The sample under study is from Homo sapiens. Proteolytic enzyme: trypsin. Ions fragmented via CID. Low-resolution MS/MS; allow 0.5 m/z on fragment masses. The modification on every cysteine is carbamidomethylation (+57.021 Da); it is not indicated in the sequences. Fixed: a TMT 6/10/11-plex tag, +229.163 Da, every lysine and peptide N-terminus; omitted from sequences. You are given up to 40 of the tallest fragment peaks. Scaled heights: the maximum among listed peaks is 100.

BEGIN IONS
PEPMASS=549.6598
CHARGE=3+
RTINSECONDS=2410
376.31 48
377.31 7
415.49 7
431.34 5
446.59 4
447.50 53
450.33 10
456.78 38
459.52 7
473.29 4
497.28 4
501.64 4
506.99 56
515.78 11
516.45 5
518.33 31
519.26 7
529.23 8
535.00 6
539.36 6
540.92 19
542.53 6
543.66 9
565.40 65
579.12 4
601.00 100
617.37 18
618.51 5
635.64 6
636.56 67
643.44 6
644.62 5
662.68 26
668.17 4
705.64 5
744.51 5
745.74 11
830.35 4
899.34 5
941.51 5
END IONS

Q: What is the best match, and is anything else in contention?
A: QNGMGLSIVAAK
Confidence: firm

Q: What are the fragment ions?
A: 601.00 (b_10 2+), 636.56 (b_11 2+), 565.40 (b_9 2+), 506.99 (b_8-H2O 2+), 376.31 (y_1), 518.33 (y_3), 617.37 (y_4), 515.78 (b_8 2+), 450.33 (b_7-H2O 2+), 543.66 (precursor-H2O 3+), 529.23 (b_3), 377.31 (y_1 isotope), 519.26 (y_3 isotope), 618.51 (y_4 isotope), 830.35 (b_6)

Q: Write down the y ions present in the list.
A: y1, y3 and y4.

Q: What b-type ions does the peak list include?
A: b3, b6, b8, b9, b10 and b11.

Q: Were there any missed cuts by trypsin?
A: It has none.